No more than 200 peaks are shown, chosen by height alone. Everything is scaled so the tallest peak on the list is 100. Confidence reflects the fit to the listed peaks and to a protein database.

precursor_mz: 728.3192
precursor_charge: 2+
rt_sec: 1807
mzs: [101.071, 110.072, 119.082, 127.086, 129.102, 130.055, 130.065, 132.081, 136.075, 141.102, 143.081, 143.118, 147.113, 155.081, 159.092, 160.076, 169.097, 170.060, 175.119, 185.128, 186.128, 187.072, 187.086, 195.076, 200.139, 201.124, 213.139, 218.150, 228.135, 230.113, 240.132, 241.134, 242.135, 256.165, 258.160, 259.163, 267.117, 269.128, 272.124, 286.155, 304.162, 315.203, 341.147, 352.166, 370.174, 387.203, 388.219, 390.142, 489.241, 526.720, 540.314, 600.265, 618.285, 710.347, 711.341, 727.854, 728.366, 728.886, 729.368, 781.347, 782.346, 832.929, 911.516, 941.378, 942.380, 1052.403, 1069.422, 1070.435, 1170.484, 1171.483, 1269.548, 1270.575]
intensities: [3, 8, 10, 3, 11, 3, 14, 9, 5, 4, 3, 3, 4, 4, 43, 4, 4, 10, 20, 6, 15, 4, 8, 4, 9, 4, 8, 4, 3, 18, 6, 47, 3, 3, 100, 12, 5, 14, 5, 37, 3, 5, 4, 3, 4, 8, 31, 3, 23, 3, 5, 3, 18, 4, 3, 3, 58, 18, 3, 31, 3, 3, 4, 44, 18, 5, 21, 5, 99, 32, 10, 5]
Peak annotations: 175.119 y1 +R, 304.162 y2 +E, 489.241 y4 +GQ, 618.285 y5 +E, 781.347 y6 +Y, 941.378 y7 +C(cam), 1170.484 y9 +TQ, 1269.548 y10 +V, 286.155 b2 +WV, 387.203 b3 +T, 1052.403 y8-NH3, 258.160 a2, 187.072 internal EG, 201.124 internal VT, 230.113 internal TQ, 390.142 internal TQC(cam), 101.071 Imm-Q, 136.075 Imm-Y, 159.092 Imm-W, 259.163 a2 isotope, 782.346 y6 isotope, 942.380 y7 isotope, 1171.483 y9 isotope
Possible sequences:
1. WVTQC(cam)YEGQER, 99%
Theoretical neutral mass: 1454.6249 Da
Precursor error: -0.7 ppm
Cleavages seen: 9 of 10
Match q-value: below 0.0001
Source protein: Uncharacterized protein (MXAN_6698, Q1CXQ8)
Residues: 307-317
Organism: Myxococcus xanthus

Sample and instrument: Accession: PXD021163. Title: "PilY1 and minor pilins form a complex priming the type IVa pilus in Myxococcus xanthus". Source organism: Myxococcus xanthus DK 1622. Experimental condition: strain: DK1622 derivative. The protease used was trypsin. Spectrometer: Q Exactive.